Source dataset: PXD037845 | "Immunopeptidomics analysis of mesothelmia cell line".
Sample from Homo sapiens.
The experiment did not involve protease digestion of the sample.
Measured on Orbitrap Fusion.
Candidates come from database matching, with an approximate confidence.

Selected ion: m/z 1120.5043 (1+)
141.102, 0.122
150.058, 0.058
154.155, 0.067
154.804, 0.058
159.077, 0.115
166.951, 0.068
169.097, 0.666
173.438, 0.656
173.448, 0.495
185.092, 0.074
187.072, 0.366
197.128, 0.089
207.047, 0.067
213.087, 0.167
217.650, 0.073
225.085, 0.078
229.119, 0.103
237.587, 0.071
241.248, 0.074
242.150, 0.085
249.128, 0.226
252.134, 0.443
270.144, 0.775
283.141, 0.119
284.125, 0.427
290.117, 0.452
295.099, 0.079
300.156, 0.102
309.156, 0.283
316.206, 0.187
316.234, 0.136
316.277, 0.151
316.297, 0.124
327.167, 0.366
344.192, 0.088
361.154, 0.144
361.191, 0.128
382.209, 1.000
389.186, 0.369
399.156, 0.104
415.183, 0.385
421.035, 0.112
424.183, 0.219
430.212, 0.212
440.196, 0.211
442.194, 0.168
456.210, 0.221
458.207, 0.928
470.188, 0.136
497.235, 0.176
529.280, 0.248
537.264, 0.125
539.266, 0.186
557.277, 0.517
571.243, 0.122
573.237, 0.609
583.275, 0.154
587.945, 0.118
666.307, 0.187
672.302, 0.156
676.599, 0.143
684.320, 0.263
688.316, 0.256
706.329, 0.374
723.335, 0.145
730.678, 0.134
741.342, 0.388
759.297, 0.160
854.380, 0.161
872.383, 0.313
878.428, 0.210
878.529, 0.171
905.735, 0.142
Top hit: GEIDPATGMVM (confident)
Modified residues: none | Elemental formula: C46H77N11O17S2 | Theoretical neutral mass: 1119.4940 Da | Matched intensity: 46% | Bond coverage: 8 of 10 | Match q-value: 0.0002 | Taxon: Homo sapiens | Residues the ladder does not order: G1-E2, P5-A6
Ions assigned: y1 150.058, a2 159.077, b2 187.072, y2 249.128, PAT-H2O internal 252.134, PAT internal 270.144, DPA internal 284.125, TGM internal 290.117, b3 300.156, PATG internal 327.167, ATGM internal 361.154, TGMV internal 389.186, b4 415.183, PATGM internal 458.207, PATGMV internal 557.277, b6 583.275, b7-H2O 666.307, b7 684.320, y7-H2O 688.316, y7 706.329, b8-H2O 723.335, b8 741.342, b9-H2O 854.380, b9 872.383